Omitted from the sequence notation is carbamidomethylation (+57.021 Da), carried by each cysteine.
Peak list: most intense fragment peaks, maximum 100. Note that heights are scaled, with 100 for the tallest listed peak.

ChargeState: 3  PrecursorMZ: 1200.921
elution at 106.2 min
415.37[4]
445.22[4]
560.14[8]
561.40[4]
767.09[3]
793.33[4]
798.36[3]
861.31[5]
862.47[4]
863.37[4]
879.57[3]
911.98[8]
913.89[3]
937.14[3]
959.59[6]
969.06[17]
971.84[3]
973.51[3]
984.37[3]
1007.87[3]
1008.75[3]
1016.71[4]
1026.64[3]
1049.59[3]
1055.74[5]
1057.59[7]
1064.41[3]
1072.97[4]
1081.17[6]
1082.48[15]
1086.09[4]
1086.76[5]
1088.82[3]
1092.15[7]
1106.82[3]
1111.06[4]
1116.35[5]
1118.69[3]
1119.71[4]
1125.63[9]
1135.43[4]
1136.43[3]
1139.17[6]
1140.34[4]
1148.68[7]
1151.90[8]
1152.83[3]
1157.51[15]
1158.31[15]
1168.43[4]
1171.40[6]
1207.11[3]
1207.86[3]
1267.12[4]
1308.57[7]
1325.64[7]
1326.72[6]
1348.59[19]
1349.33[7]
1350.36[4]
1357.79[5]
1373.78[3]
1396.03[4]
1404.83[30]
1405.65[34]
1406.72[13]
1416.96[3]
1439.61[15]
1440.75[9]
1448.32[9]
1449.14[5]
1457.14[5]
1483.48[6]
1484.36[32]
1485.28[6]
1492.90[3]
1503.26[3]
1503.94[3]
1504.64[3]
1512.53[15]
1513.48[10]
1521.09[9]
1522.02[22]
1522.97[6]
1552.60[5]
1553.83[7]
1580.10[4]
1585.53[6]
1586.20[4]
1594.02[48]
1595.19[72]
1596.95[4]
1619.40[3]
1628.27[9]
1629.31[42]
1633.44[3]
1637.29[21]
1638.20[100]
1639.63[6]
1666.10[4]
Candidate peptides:
#1 DSKNDPPM(+15.99)GCASFTAQVIILNHPGQISAGYSPVL - very high
Elemental formula: C157H246N42O51S2; Theoretical neutral mass: 3599.7389 Da; Intensity explained: 30%; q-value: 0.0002; Neutral mass: 3599.741 Da; Residues the ladder does not order: D1-N4, P6-V17, H22-Q25, A28-Y30, P32-V33
Explained peaks: 415.37 -> y4; 445.22 -> b4; 793.33 -> y8; 911.98 -> b17++; 1157.51 -> b33+++; 1325.64 -> y13; 1326.72 -> y13 13C; 1348.59 -> b25++; 1404.83 -> b26++; 1405.65 -> b13-H2O; 1406.72 -> b13-H2O 13C; 1439.61 -> y14; 1440.75 -> y14 13C; 1448.32 -> b27++; 1512.53 -> b29++ or y29-H2O++; 1521.09 -> y29++; 1594.02 -> b30++; 1628.27 -> b31-H2O++; 1637.29 -> b31++

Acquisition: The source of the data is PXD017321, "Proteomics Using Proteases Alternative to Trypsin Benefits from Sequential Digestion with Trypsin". Sample source (organism): Schizosaccharomyces pombe OY26. Recorded for this sample: strain: oy26; material: whole cell lysate; extract: in-gel digest with AspN. Protease used: Asp-N. Mass spectrometer: LTQ Orbitrap Elite. Fragmentation method: CID. Fragment masses are of low resolution, good to about 0.5 m/z.